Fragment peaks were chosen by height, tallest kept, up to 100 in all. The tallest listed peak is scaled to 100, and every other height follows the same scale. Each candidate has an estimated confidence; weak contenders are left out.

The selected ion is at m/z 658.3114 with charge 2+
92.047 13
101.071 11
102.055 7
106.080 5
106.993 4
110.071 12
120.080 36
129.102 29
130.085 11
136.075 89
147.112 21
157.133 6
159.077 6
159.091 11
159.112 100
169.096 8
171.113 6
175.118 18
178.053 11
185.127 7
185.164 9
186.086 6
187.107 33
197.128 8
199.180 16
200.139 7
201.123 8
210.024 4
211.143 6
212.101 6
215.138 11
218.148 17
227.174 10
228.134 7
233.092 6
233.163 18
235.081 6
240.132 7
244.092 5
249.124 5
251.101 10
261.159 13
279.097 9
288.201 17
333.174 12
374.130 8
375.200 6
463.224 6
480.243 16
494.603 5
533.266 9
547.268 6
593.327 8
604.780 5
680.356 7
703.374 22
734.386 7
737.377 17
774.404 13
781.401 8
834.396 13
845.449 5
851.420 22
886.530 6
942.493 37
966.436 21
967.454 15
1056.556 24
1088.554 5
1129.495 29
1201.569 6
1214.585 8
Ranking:
#1 SVYDNGSLFDAK, confident, 99%
Mods: none
Theoretical neutral mass: 1314.6092 Da
Precursor mass error: -0.7 ppm
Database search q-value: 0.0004
Assignments: 120.08 -> immonium F, 129.10 -> y_1-H2O, 130.09 -> y_1-NH3, 136.08 -> immonium Y, 147.11 -> y_1, 159.11 -> a_2, 169.10 -> b_2-H2O, 187.11 -> b_2, 200.14 -> y_2-H2O, 201.12 -> y_2-NH3, 218.15 -> y_2, 233.16 -> internal-LF-CO, 251.10 -> internal-YD-CO, 261.16 -> internal-LF, 279.10 -> internal-YD, 333.17 -> y_3, 374.13 -> internal-DNGS, 463.22 -> y_4-NH3, 480.24 -> y_4, 593.33 -> y_5, 680.36 -> y_6, 737.38 -> y_7, 834.40 -> y_8-NH3, 851.42 -> y_8, 966.44 -> y_9, 1129.50 -> y_10

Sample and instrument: Experimental condition: organism: bacterioplankton community (unclassified bacteria); material: seawater, 0.2-3 µm filter fraction (free-living bacteria); setting: coastal North Sea, 1 m depth, spring phytoplankton bloom; time: sampling day 7; time of day: 9 pm (late); fraction: gel slice 19. The digestion used trypsin. Note that the data were acquired on Q Exactive with HCD fragmentation.